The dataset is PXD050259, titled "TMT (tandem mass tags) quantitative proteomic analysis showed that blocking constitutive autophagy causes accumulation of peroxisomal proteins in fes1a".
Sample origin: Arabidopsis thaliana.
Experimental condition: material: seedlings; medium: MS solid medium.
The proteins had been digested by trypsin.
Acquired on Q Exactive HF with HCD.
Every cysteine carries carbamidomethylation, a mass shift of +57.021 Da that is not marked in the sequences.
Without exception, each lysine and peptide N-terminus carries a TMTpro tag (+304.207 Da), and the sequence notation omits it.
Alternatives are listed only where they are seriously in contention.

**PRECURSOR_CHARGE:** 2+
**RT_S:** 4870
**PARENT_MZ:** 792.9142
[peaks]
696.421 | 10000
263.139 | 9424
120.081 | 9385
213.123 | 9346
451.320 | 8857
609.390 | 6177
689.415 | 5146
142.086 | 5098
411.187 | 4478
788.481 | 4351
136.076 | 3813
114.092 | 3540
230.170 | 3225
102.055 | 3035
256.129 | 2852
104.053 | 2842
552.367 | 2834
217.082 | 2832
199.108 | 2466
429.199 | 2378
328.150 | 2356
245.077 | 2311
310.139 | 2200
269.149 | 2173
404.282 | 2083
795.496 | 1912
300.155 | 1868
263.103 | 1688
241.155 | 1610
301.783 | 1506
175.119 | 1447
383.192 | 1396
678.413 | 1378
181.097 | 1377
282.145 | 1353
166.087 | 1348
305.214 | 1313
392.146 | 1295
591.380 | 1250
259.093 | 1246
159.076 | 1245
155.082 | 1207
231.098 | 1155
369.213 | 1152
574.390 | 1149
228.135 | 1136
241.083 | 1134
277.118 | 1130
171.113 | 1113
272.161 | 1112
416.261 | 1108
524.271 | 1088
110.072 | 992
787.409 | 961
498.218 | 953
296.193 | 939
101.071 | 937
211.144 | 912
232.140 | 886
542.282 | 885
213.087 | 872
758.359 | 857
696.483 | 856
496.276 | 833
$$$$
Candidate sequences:
* VGLDVFEEEPF	very strong, 98%
PTMs: only the fixed ones
Formula: C68[13C]7H110N12[15N]2O23
Monoisotopic mass: 1583.8044 Da
Mass error: +6.0 ppm
Explained intensity: 23%
Bonds covered: 6 of 10
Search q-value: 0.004
Fragment ions: 166.09 = y1+, 263.14 = y2+, 404.28 = b1+, 574.39 = b3+, 689.42 = b4+, 788.48 = b5+, 102.06 = E immonium, 120.08 = F immonium, 305.21 = intact tag